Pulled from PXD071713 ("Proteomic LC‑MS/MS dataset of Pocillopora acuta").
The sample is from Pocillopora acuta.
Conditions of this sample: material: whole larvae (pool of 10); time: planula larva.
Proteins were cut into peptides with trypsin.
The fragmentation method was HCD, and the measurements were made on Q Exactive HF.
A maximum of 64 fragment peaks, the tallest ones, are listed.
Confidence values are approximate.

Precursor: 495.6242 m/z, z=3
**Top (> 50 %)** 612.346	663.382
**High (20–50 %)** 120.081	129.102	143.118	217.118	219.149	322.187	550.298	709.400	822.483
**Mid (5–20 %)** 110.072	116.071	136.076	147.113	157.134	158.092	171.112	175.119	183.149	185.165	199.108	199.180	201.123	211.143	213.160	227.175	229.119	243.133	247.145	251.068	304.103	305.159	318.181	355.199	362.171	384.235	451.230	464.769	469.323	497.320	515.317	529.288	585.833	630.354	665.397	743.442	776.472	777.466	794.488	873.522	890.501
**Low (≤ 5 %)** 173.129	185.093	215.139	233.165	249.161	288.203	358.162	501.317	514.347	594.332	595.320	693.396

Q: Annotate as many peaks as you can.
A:
175.119,y1
322.187,y2
451.230,y3
550.298,y4
663.382,y5
776.472,y6
873.522,y7
384.235,b4
497.320,b5
249.161,b5++
612.346,b6
709.400,b7
355.199,b7++
822.483,b8
158.092,y1-NH3
305.159,y2-NH3
120.081,b2-NH3++
594.332,b6-H2O
595.320,b6-NH3
469.323,a5
794.488,a8
183.149,PI-CO internal
185.165,LV-CO internal
199.180,IL-CO internal
201.123,ID-CO internal
211.143,PI internal
213.160,LV internal
227.175,IL internal
229.119,ID internal

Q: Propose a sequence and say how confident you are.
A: RVGAIDPILVEFR (99%)

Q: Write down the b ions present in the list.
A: b4, b5, b6, b7 and b8.

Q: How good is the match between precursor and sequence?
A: m/z calculated: 495.6243. Resulting error: -0.2 ppm.

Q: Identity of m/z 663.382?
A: The signal at m/z 663.382 is annotated y5: the last 5 residues (LVEFR), charge 1+.

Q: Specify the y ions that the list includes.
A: y1, y2, y3, y4, y5, y6 and y7.